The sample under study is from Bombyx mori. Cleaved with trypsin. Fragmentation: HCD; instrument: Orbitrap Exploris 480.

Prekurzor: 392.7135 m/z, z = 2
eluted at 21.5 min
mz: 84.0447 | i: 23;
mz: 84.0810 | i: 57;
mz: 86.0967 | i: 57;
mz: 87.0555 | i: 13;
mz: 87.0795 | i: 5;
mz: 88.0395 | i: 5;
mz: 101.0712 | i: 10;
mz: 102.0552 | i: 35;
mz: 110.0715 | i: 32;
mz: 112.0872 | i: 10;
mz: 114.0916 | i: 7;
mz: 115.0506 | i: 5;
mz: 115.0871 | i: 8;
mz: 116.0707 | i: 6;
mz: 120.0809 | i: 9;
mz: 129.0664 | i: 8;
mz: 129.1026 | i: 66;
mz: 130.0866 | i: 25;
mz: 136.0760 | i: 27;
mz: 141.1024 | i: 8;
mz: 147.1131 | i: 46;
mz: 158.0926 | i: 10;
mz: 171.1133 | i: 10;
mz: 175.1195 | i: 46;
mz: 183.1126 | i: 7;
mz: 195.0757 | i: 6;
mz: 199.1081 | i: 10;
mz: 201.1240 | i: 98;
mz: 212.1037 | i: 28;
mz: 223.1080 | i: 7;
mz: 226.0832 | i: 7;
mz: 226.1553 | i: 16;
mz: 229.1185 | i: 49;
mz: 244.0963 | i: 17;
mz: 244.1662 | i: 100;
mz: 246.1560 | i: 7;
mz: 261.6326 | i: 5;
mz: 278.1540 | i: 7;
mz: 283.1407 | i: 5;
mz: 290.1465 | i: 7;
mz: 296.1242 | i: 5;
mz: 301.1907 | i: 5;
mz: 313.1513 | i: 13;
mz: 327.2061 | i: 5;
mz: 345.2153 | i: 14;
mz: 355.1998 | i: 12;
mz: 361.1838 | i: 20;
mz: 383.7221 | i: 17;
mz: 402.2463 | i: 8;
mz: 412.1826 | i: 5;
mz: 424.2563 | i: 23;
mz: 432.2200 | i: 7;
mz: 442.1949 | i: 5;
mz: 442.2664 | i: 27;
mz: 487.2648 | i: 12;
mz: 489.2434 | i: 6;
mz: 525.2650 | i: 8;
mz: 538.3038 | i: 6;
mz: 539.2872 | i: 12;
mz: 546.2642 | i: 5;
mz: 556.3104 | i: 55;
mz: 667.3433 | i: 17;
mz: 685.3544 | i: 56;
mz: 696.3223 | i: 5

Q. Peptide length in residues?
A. 7 residues long.

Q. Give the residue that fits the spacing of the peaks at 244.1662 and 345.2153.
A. The spacing comes out at 101.0491. That corresponds to threonine (T), residue mass 101.0477.

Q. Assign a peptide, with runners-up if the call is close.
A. VENPTPK, probability 99%

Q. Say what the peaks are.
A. 84.04 Imm-E-H2O, 84.08 Imm-K-NH3, 87.06 Imm-N, 102.06 Imm-E, 129.10 y1-H2O, 130.09 y1-NH3, 147.11 y1, 171.11 int(PT-CO), 199.11 int(PT), 201.12 a2, 212.10 int(NP), 226.16 y2-H2O, 229.12 b2, 244.17 y2, 313.15 int(NPT), 327.21 y3-H2O, 345.22 y3, 424.26 y4-H2O, 442.19 int(ENPT), 442.27 y4, 538.30 y5-H2O, 539.29 y5-NH3, 556.31 y5, 667.34 y6-H2O, 685.35 y6

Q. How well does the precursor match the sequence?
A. The error is -0.3 ppm relative to the theoretical m/z of 392.7136.